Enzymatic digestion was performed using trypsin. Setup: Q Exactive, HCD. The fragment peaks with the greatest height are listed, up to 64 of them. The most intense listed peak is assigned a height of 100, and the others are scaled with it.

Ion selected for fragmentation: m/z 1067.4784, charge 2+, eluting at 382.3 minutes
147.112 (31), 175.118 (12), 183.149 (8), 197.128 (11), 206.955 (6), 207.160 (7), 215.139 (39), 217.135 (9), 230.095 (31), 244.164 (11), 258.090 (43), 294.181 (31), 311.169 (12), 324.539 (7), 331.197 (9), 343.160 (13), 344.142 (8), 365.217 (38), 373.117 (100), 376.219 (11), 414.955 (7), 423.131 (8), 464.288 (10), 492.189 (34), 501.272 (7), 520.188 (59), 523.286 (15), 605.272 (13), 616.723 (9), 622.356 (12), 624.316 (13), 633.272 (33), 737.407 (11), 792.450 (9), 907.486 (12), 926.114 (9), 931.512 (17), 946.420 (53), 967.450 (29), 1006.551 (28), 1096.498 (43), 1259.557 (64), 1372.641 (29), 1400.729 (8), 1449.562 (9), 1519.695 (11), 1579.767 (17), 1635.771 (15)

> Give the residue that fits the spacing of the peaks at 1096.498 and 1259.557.
Here the gap is 163.059, a match for tyrosine (Y) with its residue mass of 163.063.

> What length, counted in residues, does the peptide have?
Residues: 17.

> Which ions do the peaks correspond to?
147.11 (y1), 215.14 (a2), 294.18 (y2), 344.14 (int. DDL), 365.22 (y3), 373.12 (int. PC[Carbamidomethyl]D), 423.13 (int. C[Carbamidomethyl]DF), 464.29 (y4), 520.19 (int. PC[Carbamidomethyl]DF), 624.32 (y5), 633.27 (int. PC[Carbamidomethyl]DFL), 737.41 (y6), 946.42 (y15++), 967.45 (y8), 1096.50 (y9), 1259.56 (y10), 1372.64 (y11), 1519.70 (y12)

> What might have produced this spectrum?
EIPC[Carbamidomethyl]DFLYEDDLC[Carbamidomethyl]VAFK
Assignment confidence: 99%

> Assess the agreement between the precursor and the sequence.
Since the calculated m/z is 1067.4790, the error works out to -0.6 ppm.

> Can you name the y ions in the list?
y1, y2, y3, y4, y5, y6, y8, y9, y10, y11, y12 and y15.